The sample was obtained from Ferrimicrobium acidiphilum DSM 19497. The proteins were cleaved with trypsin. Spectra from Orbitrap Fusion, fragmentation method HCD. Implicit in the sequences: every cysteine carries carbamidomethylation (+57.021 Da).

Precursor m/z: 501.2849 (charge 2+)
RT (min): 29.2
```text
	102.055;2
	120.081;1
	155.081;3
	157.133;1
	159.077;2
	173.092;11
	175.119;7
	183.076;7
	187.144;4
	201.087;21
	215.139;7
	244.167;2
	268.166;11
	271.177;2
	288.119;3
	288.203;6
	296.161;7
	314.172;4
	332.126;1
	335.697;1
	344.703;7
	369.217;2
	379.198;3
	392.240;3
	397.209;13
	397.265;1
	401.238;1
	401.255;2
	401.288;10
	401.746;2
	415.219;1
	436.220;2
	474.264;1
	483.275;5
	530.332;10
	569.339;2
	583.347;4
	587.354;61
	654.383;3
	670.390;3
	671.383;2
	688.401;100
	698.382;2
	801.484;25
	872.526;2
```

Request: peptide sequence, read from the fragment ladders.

Since the precursor at m/z 501.2849 has charge 2+, its neutral mass is 1000.555 Da.

y ions, from the C-terminus, starting at water plus a proton (19.018):
y1 175.119: +156.101 = R
y2 288.203: +113.084 = L/I
y3 401.288: +113.085 = L/I
y4 530.332: +129.044 = E
y5 587.354: +57.022 = G
y6 688.401: +101.047 = T
y7 801.484: +113.083 = L/I
y8 872.526: +71.042 = A
Last y ion to whole peptide (MH+): 129.04 = E

b series (read from the N-terminus; start 1.007, a proton):
b2 201.087: +200.080 = tentatively A + E, order unknown
b3 314.172: +113.085 = L/I
b4 415.219: +101.047 = T

The match is EAITGEILR (calculated mass 1000.555 Da). The masses do not tell L from I, so that choice is not read from the ladders.

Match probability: 99%
Explained peaks:
ion	m/z
y1 +R	175.119
y2 +L	288.203
y3 +I	401.288
y4 +E	530.332
y5 +G	587.354
y6 +T	688.401
y6 2+	344.703
y7 +I	801.484
y8 +A	872.526
b2 +EA	201.087
b3 +I	314.172
b4 +T	415.219
y2-NH3	271.177
y5-H2O	569.339
y6-H2O	670.390
y6-H2O 2+	335.697
y7-H2O 2+	392.240
b2-H2O	183.076
b3-H2O	296.161
b4-H2O	397.209
a1	102.055
a2	173.092
int TG	159.077
int IT-CO	187.144
int IT	215.139
int TGE	288.119